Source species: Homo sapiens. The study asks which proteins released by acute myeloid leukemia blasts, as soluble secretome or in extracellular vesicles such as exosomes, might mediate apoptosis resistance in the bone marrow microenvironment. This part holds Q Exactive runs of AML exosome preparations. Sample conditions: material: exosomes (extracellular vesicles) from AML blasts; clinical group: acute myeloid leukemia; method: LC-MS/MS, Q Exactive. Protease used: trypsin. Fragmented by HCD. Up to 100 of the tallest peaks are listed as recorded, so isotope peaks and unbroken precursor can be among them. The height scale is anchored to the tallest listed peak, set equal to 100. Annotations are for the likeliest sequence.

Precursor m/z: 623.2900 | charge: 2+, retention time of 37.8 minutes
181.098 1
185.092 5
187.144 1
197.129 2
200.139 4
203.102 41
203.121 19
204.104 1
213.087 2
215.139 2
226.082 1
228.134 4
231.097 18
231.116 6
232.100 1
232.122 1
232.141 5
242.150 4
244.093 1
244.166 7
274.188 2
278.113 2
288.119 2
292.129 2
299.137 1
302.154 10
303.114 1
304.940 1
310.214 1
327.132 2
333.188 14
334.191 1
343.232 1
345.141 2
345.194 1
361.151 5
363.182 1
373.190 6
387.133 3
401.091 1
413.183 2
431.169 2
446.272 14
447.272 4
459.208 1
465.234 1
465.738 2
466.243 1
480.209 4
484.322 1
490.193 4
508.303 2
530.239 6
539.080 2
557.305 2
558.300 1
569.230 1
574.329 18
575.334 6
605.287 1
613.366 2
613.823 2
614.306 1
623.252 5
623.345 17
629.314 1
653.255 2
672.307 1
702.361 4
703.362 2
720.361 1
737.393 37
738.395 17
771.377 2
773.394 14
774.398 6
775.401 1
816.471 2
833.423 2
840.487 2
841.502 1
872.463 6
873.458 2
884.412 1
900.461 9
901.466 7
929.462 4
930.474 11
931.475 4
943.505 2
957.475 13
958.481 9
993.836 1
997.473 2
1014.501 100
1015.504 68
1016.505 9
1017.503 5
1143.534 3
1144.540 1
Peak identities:
* 1014.501 = y9
* 1015.504 = y9 M+1
* 203.102 = a2
* 737.393 = y6
* 574.329 = y5
* 231.097 = b2
* 738.395 = y6 M+1
* 333.188 = y3
* 446.272 = y4
* 957.475 = y8
* 900.461 = y7
* 1016.505 = y9 M+2
* 958.481 = y8 M+1
* 901.466 = y7 M+1
* 575.334 = y5 M+1
* 232.141 = y2
* 1017.503 = y9 M+3
* 242.150 = int. QI
* 447.272 = y4 M+1
* 490.193 = b5-H2O
* 1143.534 = y10
* 288.119 = b3
* 345.141 = b4
* 213.087 = b2-H2O
* 557.305 = y5-NH3
* 215.139 = int. IT
* 327.132 = b4-H2O
* 278.113 = int. GGY
* 197.129 = int. IT-H2O
* 653.255 = b6-H2O
* 292.129 = int. YQ
* 997.473 = y9-NH3
* 1144.540 = y10 M+1
* 226.082 = int. EGG-H2O
* 232.100 = b2 M+1
* 244.093 = int. EGG
* 204.104 = a2 M+1
* 720.361 = y6-NH3
* 334.191 = y3 M+1
* 187.144 = int. IT-CO
Hits:
- TEGGYYQITGR selected as M+1 (prob. 0.90)
Mods: none
Chemical formula: C54H81N15O19
Calculated mass: 1243.5833 Da
Matched intensity: 68%
Cleavages seen: 9 of 10
From protein: Acetyl-coenzyme A synthetase 2-like, mitochondrial (ACSS1, Q9NUB1)
Residues: 538-548
Taxon: Homo sapiens
Measured neutral mass: 1244.565 Da (M+1 peak)
Residues whose order the peaks leave open: G10-R11